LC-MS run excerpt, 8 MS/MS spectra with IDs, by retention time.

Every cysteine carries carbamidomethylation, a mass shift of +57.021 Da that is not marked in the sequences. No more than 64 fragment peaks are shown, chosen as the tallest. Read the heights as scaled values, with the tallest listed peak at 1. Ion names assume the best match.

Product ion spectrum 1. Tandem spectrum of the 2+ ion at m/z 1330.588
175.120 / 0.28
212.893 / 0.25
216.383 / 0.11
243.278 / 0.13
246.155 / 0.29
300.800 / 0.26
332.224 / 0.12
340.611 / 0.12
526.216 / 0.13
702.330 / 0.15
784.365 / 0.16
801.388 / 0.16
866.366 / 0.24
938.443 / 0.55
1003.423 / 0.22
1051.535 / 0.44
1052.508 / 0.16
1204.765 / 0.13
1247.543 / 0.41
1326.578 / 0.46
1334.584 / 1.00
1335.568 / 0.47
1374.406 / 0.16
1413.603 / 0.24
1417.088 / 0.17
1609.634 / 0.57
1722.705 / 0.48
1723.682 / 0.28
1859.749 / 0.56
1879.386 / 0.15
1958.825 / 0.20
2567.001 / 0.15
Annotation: y1 +R 175.120 | y2 +A 246.155 | y7 866.366 | y8 +H 1003.423 | y10 +PF 1247.543 | y11 +S 1334.584 | y13 +CD 1609.634 | y14 +I 1722.705 | y15 +H 1859.749 | y16 +V 1958.825 | b7 702.330 | b8 +V 801.388 | b9 +H 938.443 | b10 +I 1051.535 | b12 +CD 1326.578 | b13 +S 1413.603 | b8-NH3 784.365
Best hit: GAISCVNVHICDSPFHCTTEEAR [90%]

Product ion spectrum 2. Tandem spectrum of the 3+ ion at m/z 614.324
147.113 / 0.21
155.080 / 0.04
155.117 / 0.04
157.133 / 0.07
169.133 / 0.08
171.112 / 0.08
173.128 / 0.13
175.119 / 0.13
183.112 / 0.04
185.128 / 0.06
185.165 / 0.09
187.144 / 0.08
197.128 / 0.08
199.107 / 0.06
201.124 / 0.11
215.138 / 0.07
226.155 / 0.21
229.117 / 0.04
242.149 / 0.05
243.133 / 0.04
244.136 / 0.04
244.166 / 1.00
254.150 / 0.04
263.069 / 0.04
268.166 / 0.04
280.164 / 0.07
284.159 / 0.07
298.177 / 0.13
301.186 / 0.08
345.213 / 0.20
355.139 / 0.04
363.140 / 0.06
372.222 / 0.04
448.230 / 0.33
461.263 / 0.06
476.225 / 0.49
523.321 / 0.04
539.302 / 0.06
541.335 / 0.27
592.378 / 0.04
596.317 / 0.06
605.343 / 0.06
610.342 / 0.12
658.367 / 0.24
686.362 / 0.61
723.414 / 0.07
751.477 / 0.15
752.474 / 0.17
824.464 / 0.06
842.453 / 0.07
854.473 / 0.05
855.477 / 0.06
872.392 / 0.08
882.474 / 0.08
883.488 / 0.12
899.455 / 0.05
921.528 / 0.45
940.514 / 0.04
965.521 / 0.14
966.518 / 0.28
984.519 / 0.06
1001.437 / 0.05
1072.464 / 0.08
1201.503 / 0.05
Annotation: y1 +R 175.119 | y4 +NLH 539.302 | y5 +A 610.342 | y6 +L 723.414 | y7 +T 824.464 | y8 +P 921.528 | y8++ 461.263 | b2 +LS 201.124 | b2-H2O 183.112 | b3-H2O 284.159 | a2 173.128
Best hit: LSTVDM[Oxidation]TGVPTLANLHR [90%]

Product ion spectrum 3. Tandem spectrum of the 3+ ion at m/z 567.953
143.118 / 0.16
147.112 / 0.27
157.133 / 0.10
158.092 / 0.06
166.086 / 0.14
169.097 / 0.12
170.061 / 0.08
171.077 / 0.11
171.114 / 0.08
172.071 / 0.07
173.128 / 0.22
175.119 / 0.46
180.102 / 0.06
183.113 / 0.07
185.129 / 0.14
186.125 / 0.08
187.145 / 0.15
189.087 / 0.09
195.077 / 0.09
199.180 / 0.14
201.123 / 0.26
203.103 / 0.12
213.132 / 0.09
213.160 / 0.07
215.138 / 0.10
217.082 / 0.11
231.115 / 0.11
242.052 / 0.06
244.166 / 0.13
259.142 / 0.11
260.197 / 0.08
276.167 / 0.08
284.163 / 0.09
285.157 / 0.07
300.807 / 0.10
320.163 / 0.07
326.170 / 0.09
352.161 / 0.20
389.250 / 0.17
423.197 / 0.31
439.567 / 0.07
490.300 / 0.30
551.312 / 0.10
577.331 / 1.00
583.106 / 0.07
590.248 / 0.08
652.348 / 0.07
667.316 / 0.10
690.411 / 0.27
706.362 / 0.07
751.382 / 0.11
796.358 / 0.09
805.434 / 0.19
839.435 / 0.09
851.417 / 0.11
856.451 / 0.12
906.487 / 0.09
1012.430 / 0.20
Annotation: y1 +R 175.119 | y2 +T 276.167 | y3 +L 389.250 | y4 +T 490.300 | y5 +S 577.331 | y6 +I 690.411 | y7 +D 805.434 | y8 +T 906.487 | b3 +VDH 352.161 | b4 +A 423.197 | b6 +PF 667.316 | b7 +E 796.358 | b9 +TD 1012.430 | y1-NH3 158.092 | y2-NH3 259.142 | y3-H2O++ 186.125 | internal AP 169.097 | internal ST-H2O 171.077 | internal IS-CO 173.128 | internal IS-H2O 183.113 | internal TL-CO 187.145 | internal ST 189.087 | internal IS 201.123 | internal TL 215.138 | internal TD 217.082 | internal PFETD 590.248
Best hit: VDHAPFETDISTLTR [99%]

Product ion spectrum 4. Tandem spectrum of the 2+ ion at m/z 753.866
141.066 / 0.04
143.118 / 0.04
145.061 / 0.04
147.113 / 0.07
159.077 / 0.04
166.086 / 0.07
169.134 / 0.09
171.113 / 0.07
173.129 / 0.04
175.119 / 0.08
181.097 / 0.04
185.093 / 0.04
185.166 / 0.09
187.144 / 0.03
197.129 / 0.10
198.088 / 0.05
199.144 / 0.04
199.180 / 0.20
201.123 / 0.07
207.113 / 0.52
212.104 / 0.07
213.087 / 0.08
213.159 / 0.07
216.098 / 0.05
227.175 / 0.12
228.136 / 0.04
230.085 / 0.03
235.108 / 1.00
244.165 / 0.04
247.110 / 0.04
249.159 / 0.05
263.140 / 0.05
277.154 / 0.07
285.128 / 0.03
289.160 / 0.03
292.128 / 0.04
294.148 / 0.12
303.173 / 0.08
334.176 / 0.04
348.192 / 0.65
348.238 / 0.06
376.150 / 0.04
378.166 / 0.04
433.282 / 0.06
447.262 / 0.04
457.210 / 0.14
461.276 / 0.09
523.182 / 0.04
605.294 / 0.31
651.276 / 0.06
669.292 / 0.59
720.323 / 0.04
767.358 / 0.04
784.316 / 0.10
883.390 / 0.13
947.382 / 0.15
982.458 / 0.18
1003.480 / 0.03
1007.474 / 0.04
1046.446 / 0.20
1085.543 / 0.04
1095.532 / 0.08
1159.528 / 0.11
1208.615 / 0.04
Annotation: y1 +K 147.113 | y2 +M[Oxidation] 294.148 | y3 +Y 457.210 | y5 +PD 669.292 | y6 +D 784.316 | y7 +Y 947.382 | y8 +V 1046.446 | y9 +I 1159.528 | b2 +AY 235.108 | b3 +L 348.192 | b4 +I 461.276 | y5-CH4SO 605.294 | y5-H2O 651.276 | y6-CH4SO 720.323 | y8-CH4SO 982.458 | y9-CH4SO 1095.532 | y10-CH4SO 1208.615 | a2 207.113 | a4 433.282 | internal DP-CO 185.093 | internal IV-CO 185.166 | internal LI-CO 199.180 | internal DP 213.087 | internal IV 213.159 | internal LI 227.175 | internal YL-CO 249.159 | internal VY 263.140 | internal YL 277.154 | internal YDP 376.150 | internal VYD 378.166 | internal PDYM[Oxidation] 523.182
Best hit: AYLIVYDPDYM[Oxidation]K [99%]

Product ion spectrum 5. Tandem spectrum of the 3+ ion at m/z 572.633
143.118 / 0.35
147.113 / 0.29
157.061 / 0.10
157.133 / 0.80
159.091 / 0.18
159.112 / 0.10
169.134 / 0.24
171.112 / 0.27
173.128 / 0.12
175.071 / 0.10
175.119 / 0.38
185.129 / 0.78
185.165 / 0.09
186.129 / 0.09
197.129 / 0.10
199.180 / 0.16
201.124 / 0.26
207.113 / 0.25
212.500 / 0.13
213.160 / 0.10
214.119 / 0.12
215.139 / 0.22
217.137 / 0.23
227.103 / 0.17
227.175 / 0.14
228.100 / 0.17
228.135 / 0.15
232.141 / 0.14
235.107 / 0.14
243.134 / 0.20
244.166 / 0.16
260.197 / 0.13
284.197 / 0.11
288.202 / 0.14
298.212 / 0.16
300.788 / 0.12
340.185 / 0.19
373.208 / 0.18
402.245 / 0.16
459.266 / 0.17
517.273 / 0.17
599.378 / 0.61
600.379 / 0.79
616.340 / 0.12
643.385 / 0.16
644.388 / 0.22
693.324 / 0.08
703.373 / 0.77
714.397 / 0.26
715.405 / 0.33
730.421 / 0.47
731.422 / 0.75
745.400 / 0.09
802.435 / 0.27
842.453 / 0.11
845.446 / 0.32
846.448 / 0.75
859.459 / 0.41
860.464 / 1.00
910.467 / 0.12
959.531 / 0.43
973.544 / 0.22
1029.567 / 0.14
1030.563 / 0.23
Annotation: y1 +R 175.119 | y3 +VQ 402.245 | y4 +D 517.273 | y5 +V 616.340 | y6 +S 703.373 | y7 +V 802.435 | y9 +NL 1029.567 | b2 +SS 175.071 | b2-H2O 157.061 | b3-H2O 228.100
Best hit: SSAAGDVVNLVSVDVQR [90%]

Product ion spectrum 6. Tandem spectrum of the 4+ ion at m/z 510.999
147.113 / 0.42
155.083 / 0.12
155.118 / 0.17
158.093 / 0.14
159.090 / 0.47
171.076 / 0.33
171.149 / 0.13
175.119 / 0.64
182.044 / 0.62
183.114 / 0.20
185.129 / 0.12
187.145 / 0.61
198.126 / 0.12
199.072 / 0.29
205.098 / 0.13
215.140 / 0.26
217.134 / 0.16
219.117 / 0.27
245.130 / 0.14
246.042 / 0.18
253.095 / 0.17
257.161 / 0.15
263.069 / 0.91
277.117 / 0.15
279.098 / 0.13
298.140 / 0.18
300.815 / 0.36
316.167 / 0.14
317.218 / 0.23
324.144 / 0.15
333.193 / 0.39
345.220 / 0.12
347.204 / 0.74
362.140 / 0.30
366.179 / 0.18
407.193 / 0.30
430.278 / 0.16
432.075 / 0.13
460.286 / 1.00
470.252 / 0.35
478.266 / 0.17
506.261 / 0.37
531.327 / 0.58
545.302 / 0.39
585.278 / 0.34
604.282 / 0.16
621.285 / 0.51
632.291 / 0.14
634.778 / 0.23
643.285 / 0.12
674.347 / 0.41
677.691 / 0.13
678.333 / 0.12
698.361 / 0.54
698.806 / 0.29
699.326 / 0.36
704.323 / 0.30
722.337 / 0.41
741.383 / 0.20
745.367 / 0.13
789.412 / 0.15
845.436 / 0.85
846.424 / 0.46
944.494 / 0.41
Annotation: y1 +K 147.113 | y2 +W 333.193 | y3 +H 470.252 | y4 +D 585.278 | y5 +L 698.361 | y6 +F 845.436 | y7 +V 944.494 | b3 +KYD 407.193 | b4 +V 506.261 | b5 +D 621.285 | b6 +T 722.337 | b15+++ 632.291 | y2-NH3 316.167 | b6-H2O 704.323 | a4 478.266 | internal DM[Oxidation]V 362.140 | internal LDH 366.179 | immonium W 159.090
Best hit: KYDVDTLDM[Oxidation]VFLDHWK [99%]

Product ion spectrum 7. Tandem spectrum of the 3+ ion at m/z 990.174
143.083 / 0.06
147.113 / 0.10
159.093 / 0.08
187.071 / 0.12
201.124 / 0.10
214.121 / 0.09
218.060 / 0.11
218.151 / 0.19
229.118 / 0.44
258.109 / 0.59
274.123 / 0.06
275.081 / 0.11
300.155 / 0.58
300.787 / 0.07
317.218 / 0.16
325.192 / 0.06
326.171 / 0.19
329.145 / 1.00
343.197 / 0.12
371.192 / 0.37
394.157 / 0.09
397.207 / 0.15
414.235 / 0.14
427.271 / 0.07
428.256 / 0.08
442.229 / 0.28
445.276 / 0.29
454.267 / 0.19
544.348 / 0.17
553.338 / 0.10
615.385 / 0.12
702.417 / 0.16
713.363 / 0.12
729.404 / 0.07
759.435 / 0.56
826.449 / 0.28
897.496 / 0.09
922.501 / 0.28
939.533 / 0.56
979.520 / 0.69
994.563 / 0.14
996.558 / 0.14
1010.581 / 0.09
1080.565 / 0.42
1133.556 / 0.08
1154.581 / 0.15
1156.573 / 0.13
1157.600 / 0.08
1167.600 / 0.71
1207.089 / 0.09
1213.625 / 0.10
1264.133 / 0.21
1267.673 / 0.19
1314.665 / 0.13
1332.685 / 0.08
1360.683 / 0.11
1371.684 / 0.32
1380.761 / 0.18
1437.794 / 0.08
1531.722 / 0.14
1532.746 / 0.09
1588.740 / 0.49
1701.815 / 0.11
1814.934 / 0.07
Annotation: y1 +K 147.113 | y2 +A 218.151 | y3 +V 317.218 | y4 +Q 445.276 | y5 +V 544.348 | y6 +A 615.385 | y7 +S 702.417 | y8 +G 759.435 | y9 +Y 922.501 | y10 +G 979.520 | y11 +T 1080.565 | y12 +S 1167.600 | y13 +F 1314.665 | y14 +G 1371.684 | y15 +C 1531.722 | y16 +G 1588.740 | y17 +I 1701.815 | y18 +L 1814.934 | y24++ 1264.133 | b2 +ID 229.118 | b3 +A 300.155 | b4 +A 371.192 | b5 +A 442.229 | b10 994.563 | b11 +C 1154.581 | b12 +L 1267.673 | b13 +I 1380.761 | b14 +G 1437.794 | y4-NH3 428.256 | y7-NH3++ 343.197 | y23-NH3++ 1207.089 | a2 201.124 | a5 414.235 | internal AA 143.083 | internal DA 187.071 | internal AAA 214.121 | internal GC 218.060 | internal DAA 258.109 | internal CL 274.123 | internal GCG 275.081 | internal PLD 326.171 | internal DAAA 329.145 | internal APLD 397.207 | internal PLDK 454.267 | internal PLDKV 553.338 | internal PLDKVC 713.363
Best hit: IDAAAPLDKVCLIGCGFSTGYGSAVQVAK [99%]

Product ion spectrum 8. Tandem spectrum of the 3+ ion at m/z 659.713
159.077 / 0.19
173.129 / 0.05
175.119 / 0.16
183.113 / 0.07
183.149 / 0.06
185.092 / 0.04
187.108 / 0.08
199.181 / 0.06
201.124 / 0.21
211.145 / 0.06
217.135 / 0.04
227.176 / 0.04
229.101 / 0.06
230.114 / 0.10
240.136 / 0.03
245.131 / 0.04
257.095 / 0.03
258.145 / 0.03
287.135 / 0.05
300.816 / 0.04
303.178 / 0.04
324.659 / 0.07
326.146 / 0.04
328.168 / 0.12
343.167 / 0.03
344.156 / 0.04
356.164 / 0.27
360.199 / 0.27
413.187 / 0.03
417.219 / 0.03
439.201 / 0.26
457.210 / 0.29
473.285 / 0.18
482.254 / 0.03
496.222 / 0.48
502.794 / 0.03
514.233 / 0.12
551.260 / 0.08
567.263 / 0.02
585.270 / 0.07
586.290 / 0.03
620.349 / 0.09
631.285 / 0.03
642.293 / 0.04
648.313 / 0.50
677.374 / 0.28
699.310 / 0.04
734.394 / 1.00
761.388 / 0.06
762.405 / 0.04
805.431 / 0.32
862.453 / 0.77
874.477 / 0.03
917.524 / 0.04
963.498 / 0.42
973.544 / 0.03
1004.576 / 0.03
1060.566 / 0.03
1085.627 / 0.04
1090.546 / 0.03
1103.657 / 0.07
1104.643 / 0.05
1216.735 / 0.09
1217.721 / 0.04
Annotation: y1 +R 175.119 | y5 551.260 | y6 +P 648.313 | y6++ 324.659 | y7 +L 761.388 | y8 +L 874.477 | y9 +V 973.544 | y10 +S 1060.566 | b2 +LP 211.145 | b9 1004.576 | b9++ 502.794 | b10 +V 1103.657 | b11 +L 1216.735 | y6-NH3 631.285 | y14-NH3++ 762.405 | b10-H2O 1085.627 | a2 183.149
Best hit: LPLLLTHESVLLPGSTMR [90%]

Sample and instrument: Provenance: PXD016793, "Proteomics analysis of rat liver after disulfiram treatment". The biological source of the sample is Rattus norvegicus. The proteins underwent trypsin digestion. Fragmentation was carried out by HCD, with Q Exactive as the instrument.